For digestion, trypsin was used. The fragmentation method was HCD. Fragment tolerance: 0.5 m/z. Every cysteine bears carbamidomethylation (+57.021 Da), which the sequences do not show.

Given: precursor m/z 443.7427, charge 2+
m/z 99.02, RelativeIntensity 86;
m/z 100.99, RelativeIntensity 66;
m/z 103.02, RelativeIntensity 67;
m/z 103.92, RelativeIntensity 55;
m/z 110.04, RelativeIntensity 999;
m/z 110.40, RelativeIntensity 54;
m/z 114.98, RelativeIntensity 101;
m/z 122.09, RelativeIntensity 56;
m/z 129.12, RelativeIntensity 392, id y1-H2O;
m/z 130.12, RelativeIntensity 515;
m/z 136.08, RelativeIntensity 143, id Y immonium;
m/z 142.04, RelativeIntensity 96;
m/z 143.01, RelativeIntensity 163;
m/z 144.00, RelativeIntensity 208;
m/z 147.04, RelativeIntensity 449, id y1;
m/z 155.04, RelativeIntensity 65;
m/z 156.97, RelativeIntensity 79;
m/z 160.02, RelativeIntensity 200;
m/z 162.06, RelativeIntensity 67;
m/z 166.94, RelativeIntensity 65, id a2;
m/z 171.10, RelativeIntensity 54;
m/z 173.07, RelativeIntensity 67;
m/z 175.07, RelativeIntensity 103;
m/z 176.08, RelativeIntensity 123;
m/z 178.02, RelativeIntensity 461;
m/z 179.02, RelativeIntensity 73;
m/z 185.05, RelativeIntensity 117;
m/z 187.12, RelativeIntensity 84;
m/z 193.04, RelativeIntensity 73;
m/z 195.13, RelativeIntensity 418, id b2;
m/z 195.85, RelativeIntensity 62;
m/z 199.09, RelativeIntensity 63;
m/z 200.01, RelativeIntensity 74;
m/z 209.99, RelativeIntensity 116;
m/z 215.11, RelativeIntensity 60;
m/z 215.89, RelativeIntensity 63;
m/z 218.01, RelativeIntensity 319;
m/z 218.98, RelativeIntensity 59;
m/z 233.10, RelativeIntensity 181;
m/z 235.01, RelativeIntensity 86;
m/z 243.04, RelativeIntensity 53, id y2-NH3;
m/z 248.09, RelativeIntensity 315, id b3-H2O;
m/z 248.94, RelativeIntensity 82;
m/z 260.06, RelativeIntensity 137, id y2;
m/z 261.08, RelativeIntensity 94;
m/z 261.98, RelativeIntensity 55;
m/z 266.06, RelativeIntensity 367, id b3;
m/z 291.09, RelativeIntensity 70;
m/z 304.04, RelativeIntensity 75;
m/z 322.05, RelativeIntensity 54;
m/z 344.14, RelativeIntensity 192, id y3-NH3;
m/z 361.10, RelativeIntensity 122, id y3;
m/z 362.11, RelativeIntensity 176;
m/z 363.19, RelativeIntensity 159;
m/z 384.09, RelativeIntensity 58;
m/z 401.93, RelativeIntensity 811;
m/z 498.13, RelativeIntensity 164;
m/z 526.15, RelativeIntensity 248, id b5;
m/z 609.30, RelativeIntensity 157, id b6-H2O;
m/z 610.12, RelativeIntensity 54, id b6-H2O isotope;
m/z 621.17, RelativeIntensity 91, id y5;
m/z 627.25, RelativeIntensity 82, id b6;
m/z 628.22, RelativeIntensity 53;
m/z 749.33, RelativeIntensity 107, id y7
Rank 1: HGAPYTLK
Confidence in the match: high
Mods: none; Chemical formula: C41H63N11O11; Precursor mass error: -0.0 ppm; Bond coverage: 6 of 7; Stretches of unproven order: P4-Y5